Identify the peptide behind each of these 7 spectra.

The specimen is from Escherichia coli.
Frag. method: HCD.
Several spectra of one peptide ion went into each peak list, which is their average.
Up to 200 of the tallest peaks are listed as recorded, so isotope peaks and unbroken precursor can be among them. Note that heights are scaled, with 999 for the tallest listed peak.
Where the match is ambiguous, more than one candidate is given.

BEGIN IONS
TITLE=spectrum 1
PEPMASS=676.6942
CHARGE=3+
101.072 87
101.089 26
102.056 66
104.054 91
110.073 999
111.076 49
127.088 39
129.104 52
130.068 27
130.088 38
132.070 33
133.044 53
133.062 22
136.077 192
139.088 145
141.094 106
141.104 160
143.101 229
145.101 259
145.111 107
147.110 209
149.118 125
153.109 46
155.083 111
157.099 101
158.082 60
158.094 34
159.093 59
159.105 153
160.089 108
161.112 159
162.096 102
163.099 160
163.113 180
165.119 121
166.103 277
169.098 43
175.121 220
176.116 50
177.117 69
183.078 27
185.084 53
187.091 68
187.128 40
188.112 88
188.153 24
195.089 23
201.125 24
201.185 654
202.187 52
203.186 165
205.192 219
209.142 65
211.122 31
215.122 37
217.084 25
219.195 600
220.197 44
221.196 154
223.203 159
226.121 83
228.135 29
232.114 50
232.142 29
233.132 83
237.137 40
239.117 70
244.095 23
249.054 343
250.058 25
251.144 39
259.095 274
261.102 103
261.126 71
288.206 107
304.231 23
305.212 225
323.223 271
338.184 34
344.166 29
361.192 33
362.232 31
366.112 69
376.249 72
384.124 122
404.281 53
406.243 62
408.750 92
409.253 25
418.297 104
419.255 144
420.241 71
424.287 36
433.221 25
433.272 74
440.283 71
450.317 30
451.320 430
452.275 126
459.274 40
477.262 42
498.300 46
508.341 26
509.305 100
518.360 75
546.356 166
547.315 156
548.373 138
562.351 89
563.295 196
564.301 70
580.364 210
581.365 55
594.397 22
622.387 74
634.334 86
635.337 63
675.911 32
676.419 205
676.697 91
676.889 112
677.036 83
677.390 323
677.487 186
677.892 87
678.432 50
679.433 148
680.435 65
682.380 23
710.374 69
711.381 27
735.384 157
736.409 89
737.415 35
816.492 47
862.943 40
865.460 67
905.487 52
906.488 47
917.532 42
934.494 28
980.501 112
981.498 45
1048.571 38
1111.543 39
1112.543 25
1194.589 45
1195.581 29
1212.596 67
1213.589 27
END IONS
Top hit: (itraq8)-FGINEN(deam)MTHVEK(itraq8), 95% or (itraq8)-FGIN(deam)ENMTHVEK(itraq8), 5%
These differ only in where the modification sits.
Labelled peaks (best match): 102.056 [imm(E)], 104.054 [imm(M)], 110.073 [imm(H)], 111.076 [imm(H) isotope], 305.212 [intact tag], 338.184 [int. THV], 408.750 [y4++], 409.253 [y4++ isotope], 424.287 [a1], 451.320 [y1], 452.275 [b1], 459.274 [y5++], 509.305 [b2], 562.351 [y2-H2O], 580.364 [y2], 581.365 [y2 isotope], 594.397 [a3], 622.387 [b3], 676.697 [precursor+++], 677.036 [precursor+++ isotope], 679.433 [y3], 680.435 [y3 isotope], 816.492 [y4], 917.532 [y5], 980.501 [b6], 981.498 [b6 isotope], 1048.571 [y6], 1111.543 [b7], 1112.543 [b7 isotope], 1194.589 [b8-H2O], 1195.581 [b8-H2O isotope], 1212.596 [b8], 1213.589 [b8 isotope]

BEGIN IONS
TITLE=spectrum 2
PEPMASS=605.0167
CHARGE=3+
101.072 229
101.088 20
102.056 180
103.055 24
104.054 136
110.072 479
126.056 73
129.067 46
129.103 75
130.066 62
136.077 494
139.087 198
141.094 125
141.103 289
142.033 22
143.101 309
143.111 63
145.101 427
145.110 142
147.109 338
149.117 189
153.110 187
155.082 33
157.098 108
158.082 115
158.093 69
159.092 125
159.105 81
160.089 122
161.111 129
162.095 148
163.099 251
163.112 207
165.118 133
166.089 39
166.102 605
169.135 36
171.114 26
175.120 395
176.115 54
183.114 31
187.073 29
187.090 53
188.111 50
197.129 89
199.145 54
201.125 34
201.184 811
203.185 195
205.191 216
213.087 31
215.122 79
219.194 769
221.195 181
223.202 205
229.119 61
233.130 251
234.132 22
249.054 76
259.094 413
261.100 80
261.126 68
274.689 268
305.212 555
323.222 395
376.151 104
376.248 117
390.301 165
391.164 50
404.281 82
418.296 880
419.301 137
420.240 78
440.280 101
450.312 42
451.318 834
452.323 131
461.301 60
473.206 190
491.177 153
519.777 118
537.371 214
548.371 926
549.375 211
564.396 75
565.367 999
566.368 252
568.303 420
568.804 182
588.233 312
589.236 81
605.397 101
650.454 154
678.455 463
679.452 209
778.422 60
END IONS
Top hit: (itraq8)-IFIPPYDDPK(itraq8), 99%
Labelled peaks: 136.077 [imm(Y)], 274.689 [y2++], 305.212 [intact tag], 376.151 [int. PYD], 390.301 [a1], 418.296 [b1], 419.301 [b1 isotope], 451.318 [y1], 452.323 [y1 isotope], 473.206 [int. PPYD], 491.177 [int. PYDD], 519.777 [y6++], 537.371 [a2], 548.371 [y2], 549.375 [y2 isotope], 565.367 [b2], 566.368 [b2 isotope], 568.303 [y7++], 568.804 [y7++ isotope], 588.233 [int. PPYDD], 589.236 [int. PPYDD isotope], 650.454 [a3], 678.455 [b3], 679.452 [b3 isotope], 778.422 [y4]

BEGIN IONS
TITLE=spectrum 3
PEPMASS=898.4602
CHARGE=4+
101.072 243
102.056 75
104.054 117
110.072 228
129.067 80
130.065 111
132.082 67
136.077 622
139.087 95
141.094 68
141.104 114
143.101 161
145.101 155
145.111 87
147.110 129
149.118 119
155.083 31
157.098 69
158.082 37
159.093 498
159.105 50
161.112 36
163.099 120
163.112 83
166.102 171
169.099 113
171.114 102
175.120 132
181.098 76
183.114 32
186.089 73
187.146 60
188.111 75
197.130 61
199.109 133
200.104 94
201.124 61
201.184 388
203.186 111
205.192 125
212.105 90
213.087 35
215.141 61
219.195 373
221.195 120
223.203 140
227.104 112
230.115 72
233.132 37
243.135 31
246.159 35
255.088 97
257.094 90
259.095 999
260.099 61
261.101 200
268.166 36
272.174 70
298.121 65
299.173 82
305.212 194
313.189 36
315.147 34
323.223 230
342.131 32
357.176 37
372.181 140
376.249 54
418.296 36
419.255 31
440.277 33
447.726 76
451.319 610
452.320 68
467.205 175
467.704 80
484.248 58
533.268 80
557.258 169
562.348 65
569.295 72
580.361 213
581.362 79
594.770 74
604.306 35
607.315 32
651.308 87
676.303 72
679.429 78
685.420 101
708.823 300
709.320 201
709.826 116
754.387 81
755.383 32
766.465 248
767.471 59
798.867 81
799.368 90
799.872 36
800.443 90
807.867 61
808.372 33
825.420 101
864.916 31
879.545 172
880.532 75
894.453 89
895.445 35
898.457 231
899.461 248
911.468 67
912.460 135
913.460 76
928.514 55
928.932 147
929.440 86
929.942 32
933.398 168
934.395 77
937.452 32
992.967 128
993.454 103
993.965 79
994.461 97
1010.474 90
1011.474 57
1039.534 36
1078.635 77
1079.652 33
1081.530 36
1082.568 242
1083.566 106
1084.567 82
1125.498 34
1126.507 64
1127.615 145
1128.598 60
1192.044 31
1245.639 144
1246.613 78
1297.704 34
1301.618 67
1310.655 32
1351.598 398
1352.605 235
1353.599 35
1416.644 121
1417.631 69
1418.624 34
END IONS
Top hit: (itraq8)-GC(cam)C(cam)HNPTGIDPTLEQWQTLAQLSVEK(itraq8), 99%
Labelled peaks: 101.072 [imm(Q)], 102.056 [imm(E)], 110.072 [imm(H)], 159.093 [imm(W)], 305.212 [intact tag], 313.189 [int. LAQ], 440.277 [y5++], 451.319 [y1], 452.320 [y1 isotope], 467.205 [b5++], 467.704 [b5++ isotope], 484.248 [int. PTGID], 557.258 [b7-H2O++], 562.348 [y2-H2O], 569.295 [int. PTLEQ], 580.361 [y2], 581.362 [y2 isotope], 594.770 [b8++], 651.308 [b9++], 679.429 [y3], 708.823 [b10++], 709.320 [b10++ isotope], 709.826 [b10++ 2nd isotope], 755.383 [int. PTLEQW], 766.465 [y4], 767.471 [y4 isotope], 798.867 [b12-H2O++], 799.368 [b12-NH3++], 799.872 [b12-NH3++ isotope], 807.867 [b12++], 808.372 [b12++ isotope], 879.545 [y5], 898.457 [precursor++++], 928.932 [b14++], 929.440 [b14++ isotope], 929.942 [b14++ 2nd isotope], 933.398 [b5], 934.395 [b5 isotope], 992.967 [b15++], 993.454 [b15++ isotope], 993.965 [b15++ 2nd isotope], 994.461 [b15++ 3rd isotope], 1078.635 [y7], 1079.652 [y7 isotope], 1192.044 [b18-NH3++], 1301.618 [b9], 1416.644 [b10], 1417.631 [b10 isotope], 1418.624 [b10 2nd isotope]

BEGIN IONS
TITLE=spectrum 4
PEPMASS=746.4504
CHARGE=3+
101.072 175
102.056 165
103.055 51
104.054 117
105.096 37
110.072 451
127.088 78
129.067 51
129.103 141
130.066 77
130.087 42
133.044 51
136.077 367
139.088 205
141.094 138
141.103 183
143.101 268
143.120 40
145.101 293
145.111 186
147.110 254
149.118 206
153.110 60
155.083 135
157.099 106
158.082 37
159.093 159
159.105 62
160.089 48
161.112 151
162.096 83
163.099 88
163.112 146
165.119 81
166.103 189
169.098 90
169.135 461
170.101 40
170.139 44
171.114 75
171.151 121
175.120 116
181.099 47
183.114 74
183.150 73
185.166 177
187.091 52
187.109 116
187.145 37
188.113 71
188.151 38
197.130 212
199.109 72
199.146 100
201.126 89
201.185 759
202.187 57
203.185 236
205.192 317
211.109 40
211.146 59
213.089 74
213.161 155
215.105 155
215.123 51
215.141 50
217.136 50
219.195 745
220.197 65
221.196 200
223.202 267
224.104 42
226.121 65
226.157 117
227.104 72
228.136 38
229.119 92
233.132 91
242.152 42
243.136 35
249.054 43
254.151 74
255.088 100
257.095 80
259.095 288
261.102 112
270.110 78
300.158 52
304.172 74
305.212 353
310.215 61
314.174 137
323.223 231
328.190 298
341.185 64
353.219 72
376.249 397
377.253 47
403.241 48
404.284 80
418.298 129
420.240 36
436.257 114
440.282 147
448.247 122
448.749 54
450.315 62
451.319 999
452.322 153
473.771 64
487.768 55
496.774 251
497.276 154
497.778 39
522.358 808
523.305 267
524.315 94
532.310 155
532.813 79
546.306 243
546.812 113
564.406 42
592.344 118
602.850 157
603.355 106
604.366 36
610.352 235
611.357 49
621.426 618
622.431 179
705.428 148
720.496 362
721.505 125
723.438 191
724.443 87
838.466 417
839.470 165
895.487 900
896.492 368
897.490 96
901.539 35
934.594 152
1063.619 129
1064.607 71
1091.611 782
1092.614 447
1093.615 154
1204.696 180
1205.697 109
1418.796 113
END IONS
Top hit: (itraq8)-AFSIDGPVLVDVVVAK(itraq8), 99%
Labelled peaks: 254.151 [int. GPV], 270.110 [int. DGP], 305.212 [intact tag], 310.215 [int. PVL], 314.174 [int. VDV], 328.190 [int. LVD], 376.249 [b1], 377.253 [b1 isotope], 451.319 [y1], 452.322 [y1 isotope], 522.358 [y2], 524.315 [int. PVLVD], 592.344 [b3-H2O], 610.352 [b3], 611.357 [b3 isotope], 621.426 [y3], 622.431 [y3 isotope], 705.428 [b4-H2O], 720.496 [y4], 721.505 [y4 isotope], 723.438 [b4], 724.443 [b4 isotope], 838.466 [b5], 839.470 [b5 isotope], 895.487 [b6], 896.492 [b6 isotope], 897.490 [b6 2nd isotope], 934.594 [y6], 1063.619 [a8], 1064.607 [a8 isotope], 1091.611 [b8], 1092.614 [b8 isotope], 1093.615 [b8 2nd isotope], 1204.696 [b9], 1205.697 [b9 isotope], 1418.796 [b11]

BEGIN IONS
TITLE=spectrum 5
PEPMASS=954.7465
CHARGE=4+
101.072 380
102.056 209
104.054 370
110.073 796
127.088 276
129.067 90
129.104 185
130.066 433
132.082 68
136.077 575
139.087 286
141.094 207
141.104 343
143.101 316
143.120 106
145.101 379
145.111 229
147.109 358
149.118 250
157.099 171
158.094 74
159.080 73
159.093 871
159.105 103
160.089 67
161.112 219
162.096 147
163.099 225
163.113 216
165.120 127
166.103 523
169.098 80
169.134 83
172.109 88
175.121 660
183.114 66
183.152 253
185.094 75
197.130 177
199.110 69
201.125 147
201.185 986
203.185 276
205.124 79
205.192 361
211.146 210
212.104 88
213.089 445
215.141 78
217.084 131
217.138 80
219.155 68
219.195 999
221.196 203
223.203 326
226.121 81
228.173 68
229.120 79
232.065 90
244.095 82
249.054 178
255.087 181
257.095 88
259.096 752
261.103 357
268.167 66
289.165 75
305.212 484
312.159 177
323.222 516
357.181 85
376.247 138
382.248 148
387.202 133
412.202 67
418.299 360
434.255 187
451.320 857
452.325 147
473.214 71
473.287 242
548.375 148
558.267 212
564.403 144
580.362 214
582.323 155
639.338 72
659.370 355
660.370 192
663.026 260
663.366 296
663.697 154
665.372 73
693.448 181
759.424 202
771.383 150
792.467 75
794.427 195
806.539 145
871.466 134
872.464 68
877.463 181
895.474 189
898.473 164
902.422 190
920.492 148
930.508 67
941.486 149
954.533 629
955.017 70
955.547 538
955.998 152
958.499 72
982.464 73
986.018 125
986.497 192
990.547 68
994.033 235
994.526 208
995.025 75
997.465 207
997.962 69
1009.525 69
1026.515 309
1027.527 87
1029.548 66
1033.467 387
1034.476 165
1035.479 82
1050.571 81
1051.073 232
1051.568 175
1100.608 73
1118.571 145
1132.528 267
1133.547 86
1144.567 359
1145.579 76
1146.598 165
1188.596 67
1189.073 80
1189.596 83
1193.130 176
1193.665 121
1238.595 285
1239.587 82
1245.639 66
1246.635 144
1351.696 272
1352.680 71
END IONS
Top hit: (itraq8)-EHFFGK(itraq8)YPETAALVADWTDEQIWALNR, 90%
Labelled peaks: 101.072 [imm(Q)], 102.056 [imm(E)], 110.073 [imm(H)], 136.077 [imm(Y)], 158.094 [y1-NH3], 159.093 [imm(W)], 175.121 [y1], 289.165 [y2], 305.212 [intact tag], 434.255 [b1], 473.287 [y4], 639.338 [b11+++], 659.370 [y5], 660.370 [y5 isotope], 663.026 [b12+++], 663.366 [b12+++ isotope], 663.697 [b12+++ 2nd isotope], 759.424 [b7++], 958.499 [b11++], 986.497 [y17++], 994.033 [b12++], 994.526 [b12++ isotope], 995.025 [b12++ 2nd isotope], 1029.548 [y8], 1050.571 [b13++], 1144.567 [y9], 1145.579 [y9 isotope], 1193.130 [b16++], 1245.639 [y10]

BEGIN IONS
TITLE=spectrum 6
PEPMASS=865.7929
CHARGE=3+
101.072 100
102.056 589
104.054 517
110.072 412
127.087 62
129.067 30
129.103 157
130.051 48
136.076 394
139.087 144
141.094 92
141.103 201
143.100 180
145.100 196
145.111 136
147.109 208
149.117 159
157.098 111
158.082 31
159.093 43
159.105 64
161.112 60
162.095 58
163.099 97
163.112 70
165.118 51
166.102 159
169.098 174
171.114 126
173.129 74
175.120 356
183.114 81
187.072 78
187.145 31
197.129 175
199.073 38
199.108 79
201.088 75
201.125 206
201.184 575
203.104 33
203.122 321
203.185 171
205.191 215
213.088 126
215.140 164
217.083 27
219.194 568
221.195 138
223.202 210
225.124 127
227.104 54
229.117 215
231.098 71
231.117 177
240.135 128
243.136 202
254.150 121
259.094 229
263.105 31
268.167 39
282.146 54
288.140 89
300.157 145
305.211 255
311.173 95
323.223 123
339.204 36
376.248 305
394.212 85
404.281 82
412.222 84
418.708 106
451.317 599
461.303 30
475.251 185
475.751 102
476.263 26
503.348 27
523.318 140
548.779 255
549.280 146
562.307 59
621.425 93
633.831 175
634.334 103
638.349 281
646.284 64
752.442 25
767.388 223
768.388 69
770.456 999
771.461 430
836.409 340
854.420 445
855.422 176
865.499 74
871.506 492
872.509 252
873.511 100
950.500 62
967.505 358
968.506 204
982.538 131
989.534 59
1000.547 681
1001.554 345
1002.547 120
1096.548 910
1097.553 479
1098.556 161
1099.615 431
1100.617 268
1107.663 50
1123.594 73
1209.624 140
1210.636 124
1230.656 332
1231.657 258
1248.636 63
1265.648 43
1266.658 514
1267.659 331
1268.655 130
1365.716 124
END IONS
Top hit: (itraq8)-AFDESIEIGVMVETPAAATIAR, 99%
Labelled peaks: 102.056 [imm(E)], 104.054 [imm(M)], 175.120 [y1], 240.135 [int. PAA], 282.146 [int. EIG-H2O], 288.140 [int. GVM], 300.157 [int. EIG], 305.211 [intact tag], 311.173 [int. PAAA], 376.248 [b1], 412.222 [int. PAAAT], 523.318 [b2], 638.349 [b3], 752.442 [y8-H2O], 767.388 [b4], 768.388 [b4 isotope], 770.456 [y8], 771.461 [y8 isotope], 836.409 [b5-H2O], 854.420 [b5], 855.422 [b5 isotope], 871.506 [y9], 872.509 [y9 isotope], 873.511 [y9 2nd isotope], 967.505 [b6], 968.506 [b6 isotope], 982.538 [y10-H2O], 1000.547 [y10], 1001.554 [y10 isotope], 1002.547 [y10 2nd isotope], 1096.548 [b7], 1097.553 [b7 isotope], 1098.556 [b7 2nd isotope], 1099.615 [y11], 1100.617 [y11 isotope], 1209.624 [b8], 1210.636 [b8 isotope], 1230.656 [y12], 1231.657 [y12 isotope], 1248.636 [b9-H2O], 1266.658 [b9], 1267.659 [b9 isotope], 1268.655 [b9 2nd isotope], 1365.716 [b10]

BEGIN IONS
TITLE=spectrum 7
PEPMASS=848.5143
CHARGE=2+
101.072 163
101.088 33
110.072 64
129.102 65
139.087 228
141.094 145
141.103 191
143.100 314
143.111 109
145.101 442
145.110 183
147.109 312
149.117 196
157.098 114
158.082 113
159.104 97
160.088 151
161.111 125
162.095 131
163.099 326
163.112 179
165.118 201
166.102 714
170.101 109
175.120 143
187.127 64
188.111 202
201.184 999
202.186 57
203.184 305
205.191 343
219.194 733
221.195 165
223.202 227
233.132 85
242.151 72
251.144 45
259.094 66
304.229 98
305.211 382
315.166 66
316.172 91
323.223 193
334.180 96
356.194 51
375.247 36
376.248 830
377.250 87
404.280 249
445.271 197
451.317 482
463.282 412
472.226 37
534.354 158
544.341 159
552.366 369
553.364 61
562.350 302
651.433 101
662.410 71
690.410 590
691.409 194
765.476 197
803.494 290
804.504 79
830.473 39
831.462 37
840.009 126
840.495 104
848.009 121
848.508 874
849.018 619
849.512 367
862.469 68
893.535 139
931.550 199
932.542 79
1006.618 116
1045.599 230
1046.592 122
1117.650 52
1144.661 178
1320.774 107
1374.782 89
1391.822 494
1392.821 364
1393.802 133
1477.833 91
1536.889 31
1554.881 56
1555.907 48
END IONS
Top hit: (itraq8)-ASVQLQNVTK(itraq8), 99%
Labelled peaks: 101.072 [imm(Q)], 305.211 [intact tag], 315.166 [int. SVQ], 356.194 [int. LQN], 376.248 [b1], 377.250 [b1 isotope], 445.271 [b2-H2O], 451.317 [y1], 463.282 [b2], 534.354 [a3], 544.341 [b3-H2O], 552.366 [y2], 553.364 [y2 isotope], 562.350 [b3], 651.433 [y3], 662.410 [a4], 690.410 [b4], 691.409 [b4 isotope], 765.476 [y4], 803.494 [b5], 804.504 [b5 isotope], 840.009 [precursor-NH3++], 848.508 [precursor++], 849.018 [precursor++ isotope], 849.512 [precursor++ 2nd isotope], 893.535 [y5], 931.550 [b6], 932.542 [b6 isotope], 1006.618 [y6], 1045.599 [b7], 1046.592 [b7 isotope], 1117.650 [y7-NH3], 1144.661 [b8], 1320.774 [y9]